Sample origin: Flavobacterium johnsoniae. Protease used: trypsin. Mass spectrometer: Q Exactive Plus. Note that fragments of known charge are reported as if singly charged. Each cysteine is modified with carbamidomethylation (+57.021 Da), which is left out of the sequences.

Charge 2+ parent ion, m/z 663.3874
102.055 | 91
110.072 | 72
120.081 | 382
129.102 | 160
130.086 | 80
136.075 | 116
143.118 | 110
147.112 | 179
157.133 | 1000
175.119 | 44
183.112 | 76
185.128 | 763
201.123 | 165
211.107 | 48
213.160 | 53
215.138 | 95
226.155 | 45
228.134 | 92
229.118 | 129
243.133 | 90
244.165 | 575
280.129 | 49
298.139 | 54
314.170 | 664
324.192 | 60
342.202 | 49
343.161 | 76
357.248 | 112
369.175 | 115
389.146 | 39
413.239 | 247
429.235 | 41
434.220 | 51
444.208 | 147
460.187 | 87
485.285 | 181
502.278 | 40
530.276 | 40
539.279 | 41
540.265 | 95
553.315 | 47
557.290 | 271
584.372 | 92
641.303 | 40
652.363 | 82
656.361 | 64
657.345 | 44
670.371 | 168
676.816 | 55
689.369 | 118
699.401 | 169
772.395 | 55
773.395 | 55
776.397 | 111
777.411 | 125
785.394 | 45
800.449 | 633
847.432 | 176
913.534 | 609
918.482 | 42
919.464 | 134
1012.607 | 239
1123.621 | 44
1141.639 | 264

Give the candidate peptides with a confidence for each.
AIEVLTDVQIPK
Certainty: 99%

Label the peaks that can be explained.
{"y1+": 147.112, "y2+": 244.165, "y3+": 357.248, "y5+": 584.372, "y6+": 699.401, "y7+": 800.449, "y8+": 913.534, "y9+": 1012.607, "y10+": 1141.639, "b2+": 185.128, "b3+": 314.170, "b4+": 413.239, "y1-H2O+": 129.102, "y1-NH3+": 130.086, "y2-H2O+": 226.155, "a2+": 157.133, "internal EV-CO": 201.123, "internal EV-H2O": 211.107, "internal VL": 213.160, "internal LT": 215.138, "internal VQ": 228.134, "internal EV": 229.118, "internal IE": 243.133, "internal IEV-H2O": 324.192, "internal IEV": 342.202, "internal DVQ": 343.161, "internal VLTD": 429.235, "internal TDVQ": 444.208, "immonium E": 102.055}

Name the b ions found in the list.
b2, b3 and b4.

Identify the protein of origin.
Glutamyl-tRNA synthetase (BKM63_06055, A0A1J7BUQ5), residues 857 to 868 (other genes whose proteins hold it: 1).

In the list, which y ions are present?
y1, y2, y3, y5, y6, y7, y8, y9 and y10.

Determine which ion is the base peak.
Peak at m/z 157.133, assigned a2+: the first 2 residues (AI), charge 1+, minus CO.